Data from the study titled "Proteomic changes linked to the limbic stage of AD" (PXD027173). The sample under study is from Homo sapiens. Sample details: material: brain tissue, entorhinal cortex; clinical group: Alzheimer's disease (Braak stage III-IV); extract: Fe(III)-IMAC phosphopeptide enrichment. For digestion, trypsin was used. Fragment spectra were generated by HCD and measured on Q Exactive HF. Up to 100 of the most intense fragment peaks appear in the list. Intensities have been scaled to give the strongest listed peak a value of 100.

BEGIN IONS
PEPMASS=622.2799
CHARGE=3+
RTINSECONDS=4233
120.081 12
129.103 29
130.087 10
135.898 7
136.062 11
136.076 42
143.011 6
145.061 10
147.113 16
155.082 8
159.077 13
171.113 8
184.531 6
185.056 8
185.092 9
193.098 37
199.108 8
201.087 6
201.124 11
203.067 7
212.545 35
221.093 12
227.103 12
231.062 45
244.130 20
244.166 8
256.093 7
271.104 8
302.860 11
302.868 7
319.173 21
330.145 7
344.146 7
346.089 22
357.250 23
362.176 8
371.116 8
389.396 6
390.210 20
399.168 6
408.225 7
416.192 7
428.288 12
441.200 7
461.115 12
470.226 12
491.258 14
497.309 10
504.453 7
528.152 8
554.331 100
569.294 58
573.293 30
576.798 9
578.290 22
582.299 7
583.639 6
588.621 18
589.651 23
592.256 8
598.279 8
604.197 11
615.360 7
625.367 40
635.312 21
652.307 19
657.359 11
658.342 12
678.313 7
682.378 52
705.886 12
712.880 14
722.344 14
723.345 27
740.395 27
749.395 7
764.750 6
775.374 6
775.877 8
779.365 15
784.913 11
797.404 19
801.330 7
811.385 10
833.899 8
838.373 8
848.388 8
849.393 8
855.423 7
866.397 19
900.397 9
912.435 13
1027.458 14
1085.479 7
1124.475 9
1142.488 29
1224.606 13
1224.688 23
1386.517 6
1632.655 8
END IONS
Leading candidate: KPEDVLDDDDAGS(+79.97)APLK
How sure: near certain
Other contenders: none
Mods: phosphorylation on S13; Formula: C75H122N19O34P; Precursor mass error: +2.1 ppm; Share of listed intensity explained: 41%; Backbone bonds with an ion: 11 of 16; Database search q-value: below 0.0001; Protein match: Basigin (BSG, P35613); Location: 350-366; Protein's organism: Homo sapiens; Residues whose order the peaks leave open: K1-D4, G12-S13, P15-L16
Interpreted peaks: y(1)-H2O 129.103 | y(1)-NH3 130.087 | y(1) 147.113 | b(4)-NH3++ 227.103 | int. EDV 344.146 | int. DDD 346.089 | y(3) 357.250 | y(7)++ 362.176 | y(4) 428.288 | int. PEDV 441.200 | int. DDDD 461.115 | b(4) 470.226 | y(5)-H3PO4 497.309 | y(6)-H3PO4 554.331 | b(5) 569.294 | y(7)-H3PO4 625.367 | y(6) 652.307 | b(6) 682.378 | y(7) 723.345 | y(8)-H3PO4 740.395 | b(7) 797.404 | y(8) 838.373 | y(9)-H3PO4 855.423 | b(8) 912.435 | b(9) 1027.458 | y(11)-H3PO4 1085.479 | b(10)-H2O 1124.475 | b(10) 1142.488